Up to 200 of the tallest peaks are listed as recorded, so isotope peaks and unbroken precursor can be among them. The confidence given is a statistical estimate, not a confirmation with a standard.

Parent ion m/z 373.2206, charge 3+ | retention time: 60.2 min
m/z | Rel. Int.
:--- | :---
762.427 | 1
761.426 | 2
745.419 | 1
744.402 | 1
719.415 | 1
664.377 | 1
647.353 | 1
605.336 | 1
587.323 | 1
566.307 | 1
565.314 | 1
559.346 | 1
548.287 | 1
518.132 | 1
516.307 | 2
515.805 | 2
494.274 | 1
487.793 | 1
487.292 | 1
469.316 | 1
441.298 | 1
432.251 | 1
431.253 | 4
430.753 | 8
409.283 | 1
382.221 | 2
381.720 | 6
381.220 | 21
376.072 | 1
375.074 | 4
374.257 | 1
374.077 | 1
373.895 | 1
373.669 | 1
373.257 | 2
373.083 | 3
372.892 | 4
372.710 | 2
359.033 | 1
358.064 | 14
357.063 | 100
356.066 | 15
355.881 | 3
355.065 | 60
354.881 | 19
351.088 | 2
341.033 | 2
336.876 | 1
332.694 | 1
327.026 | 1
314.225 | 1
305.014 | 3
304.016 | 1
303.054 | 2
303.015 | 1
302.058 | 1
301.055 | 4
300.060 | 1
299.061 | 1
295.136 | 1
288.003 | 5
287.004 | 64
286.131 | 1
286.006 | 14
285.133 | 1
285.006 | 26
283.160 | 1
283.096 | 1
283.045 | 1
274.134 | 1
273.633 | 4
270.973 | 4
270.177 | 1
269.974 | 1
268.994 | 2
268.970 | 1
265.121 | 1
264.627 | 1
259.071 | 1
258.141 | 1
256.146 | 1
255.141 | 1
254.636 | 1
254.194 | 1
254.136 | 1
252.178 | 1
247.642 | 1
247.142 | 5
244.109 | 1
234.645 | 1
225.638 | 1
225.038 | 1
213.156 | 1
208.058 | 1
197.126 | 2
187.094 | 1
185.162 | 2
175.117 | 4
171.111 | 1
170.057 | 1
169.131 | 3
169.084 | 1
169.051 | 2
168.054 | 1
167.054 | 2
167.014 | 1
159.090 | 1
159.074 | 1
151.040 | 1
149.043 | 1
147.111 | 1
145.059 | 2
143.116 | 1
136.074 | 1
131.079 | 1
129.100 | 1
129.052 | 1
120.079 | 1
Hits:
1. SGIVPVAYRR - 90%
Modified residues: none
Mass error: -0.4 ppm
Intensity explained: 13%
Bonds covered: 8 of 9
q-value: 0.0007
Peak identities:
| m/z | ion |
|---|---|
| 381.22 | y6++ |
| 430.75 | y7++ |
| 381.72 | y6++ isotope |
| 175.12 | y1+ |
| 431.25 | y7++ isotope |
| 515.81 | y9++ |
| 761.43 | y6+ |
| 516.31 | y9++ isotope |
| 145.06 | b2+ |
| 382.22 | y6++ 2nd isotope |
| 565.31 | y4+ |
| 258.14 | b3+ |
| 548.29 | y4-NH3+ |
| 487.29 | y8++ |
| 664.38 | y5+ |
| 647.35 | y5-NH3+ |
| 744.40 | y6-NH3+ |
| 762.43 | y6+ isotope |
| 332.69 | y5++ |
| 494.27 | y3+ |
| 136.07 | Imm-Y |
| 487.79 | y8++ isotope |
| 283.16 | y4++ |

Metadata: Sample details: organism: Nicotiana benthamiana. Enzyme used for proteolysis: trypsin. Mass spectrometer: Orbitrap Exploris 480. Fragmentation method: HCD.